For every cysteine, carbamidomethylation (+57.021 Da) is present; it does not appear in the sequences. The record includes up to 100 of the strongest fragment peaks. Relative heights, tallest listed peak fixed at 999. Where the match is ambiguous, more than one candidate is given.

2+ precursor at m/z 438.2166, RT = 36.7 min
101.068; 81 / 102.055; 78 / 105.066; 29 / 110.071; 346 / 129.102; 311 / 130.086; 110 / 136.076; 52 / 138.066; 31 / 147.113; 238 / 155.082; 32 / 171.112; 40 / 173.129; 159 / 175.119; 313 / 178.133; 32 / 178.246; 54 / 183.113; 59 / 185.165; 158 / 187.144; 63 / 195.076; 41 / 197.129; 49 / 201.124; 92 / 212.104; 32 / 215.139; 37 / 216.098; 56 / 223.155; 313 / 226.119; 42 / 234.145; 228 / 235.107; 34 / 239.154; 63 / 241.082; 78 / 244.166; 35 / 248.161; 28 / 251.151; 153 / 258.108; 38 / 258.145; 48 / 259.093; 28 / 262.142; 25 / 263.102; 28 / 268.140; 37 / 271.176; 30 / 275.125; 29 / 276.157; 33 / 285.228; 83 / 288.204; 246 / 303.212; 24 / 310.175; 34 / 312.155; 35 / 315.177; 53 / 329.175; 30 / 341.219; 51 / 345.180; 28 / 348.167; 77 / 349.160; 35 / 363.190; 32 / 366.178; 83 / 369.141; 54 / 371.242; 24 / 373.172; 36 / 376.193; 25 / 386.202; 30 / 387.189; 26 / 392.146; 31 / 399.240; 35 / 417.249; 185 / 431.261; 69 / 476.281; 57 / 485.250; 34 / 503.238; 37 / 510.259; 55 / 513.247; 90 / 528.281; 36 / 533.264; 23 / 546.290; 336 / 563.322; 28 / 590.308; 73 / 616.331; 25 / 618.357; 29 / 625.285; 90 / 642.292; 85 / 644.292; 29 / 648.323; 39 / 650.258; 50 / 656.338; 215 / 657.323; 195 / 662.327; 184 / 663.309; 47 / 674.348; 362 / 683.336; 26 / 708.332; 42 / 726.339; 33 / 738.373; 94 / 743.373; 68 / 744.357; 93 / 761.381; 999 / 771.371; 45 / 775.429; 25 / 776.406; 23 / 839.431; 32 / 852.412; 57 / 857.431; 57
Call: HIDFESK (prob. 0.99)
Modified residues: none
Formula: C39H58N10O13
Monoisotopic mass: 874.4185 Da
Intensity explained: 28%
From protein: Peptidase M20 dimerisation domain-containing protein (g.19009, A0A1B6G8F7)
Position in protein: 138-144
Precursor neutral mass: 874.419 Da
Peak annotations:
ion	m/z
imm(E)	102.055
imm(H)	110.071
y1-18	129.102
y1-17	130.086
y1	147.113
a2	223.155
y2	234.145
b2	251.151
y3-18	345.180
b3-18	348.167
y3	363.190
b3	366.178
int. DFE	392.146
a4	485.250
y4	510.259
b4	513.247
y5	625.285
b5	642.292
y6	738.373

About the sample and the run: Sample conditions: organism: Cuerna striata; material: spermatostyles (pooled from several males); extract: SDS-PAGE gel slice, in-gel tryptic digest; fraction: gel slice 3. Proteins were digested with trypsin. Instrument = Orbitrap Fusion Lumos.